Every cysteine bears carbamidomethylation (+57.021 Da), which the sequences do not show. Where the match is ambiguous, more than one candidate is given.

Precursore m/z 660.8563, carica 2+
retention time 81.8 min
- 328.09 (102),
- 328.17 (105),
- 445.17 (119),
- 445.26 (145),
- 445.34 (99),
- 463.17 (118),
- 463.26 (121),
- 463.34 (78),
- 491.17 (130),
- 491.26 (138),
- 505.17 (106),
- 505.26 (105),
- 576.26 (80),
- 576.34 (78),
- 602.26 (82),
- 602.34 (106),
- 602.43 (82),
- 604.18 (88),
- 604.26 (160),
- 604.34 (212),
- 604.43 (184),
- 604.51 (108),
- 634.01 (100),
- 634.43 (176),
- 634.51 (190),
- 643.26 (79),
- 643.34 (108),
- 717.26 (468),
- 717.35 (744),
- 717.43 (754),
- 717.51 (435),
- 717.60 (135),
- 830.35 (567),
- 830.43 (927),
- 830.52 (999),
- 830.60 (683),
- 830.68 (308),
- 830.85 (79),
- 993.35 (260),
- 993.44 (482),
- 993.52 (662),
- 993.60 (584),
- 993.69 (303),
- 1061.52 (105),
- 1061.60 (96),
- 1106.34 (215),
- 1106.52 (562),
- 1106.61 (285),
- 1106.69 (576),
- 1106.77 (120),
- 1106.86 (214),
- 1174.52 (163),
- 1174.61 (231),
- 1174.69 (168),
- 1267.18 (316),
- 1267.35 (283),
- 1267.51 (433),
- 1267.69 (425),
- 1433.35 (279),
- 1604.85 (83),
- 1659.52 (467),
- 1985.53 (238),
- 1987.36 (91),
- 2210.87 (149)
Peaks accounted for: 602.34 is y5, 717.43 is y6, 830.52 is y7, 993.52 is y8, 1106.69 is y9, 328.17 is b3, 491.26 is b4, 604.34 is b5, 1061.52 is b9, 1174.61 is b10, 463.26 is a4, 576.26 is a5
Peptide call: VDLYLDDNLIK [0.99]
Formula: C60H97N13O20; Source protein: Phenylalanine--tRNA ligase beta subunit (pheT, Q6MT18); Cleavage: one end was not made by the enzyme; Order taken from the database: V1-D2, D7-L9

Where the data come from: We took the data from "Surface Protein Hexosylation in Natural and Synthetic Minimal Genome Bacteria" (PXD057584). Species listed for the study: Mycoplasmoides genitalium G37 and Mycoplasma mycoides subsp. capri str. GM12. Peptides were generated by digestion with trypsin. Data acquired on LTQ Orbitrap Velos Pro. Low-resolution MS/MS; allow 0.5 m/z on fragment masses.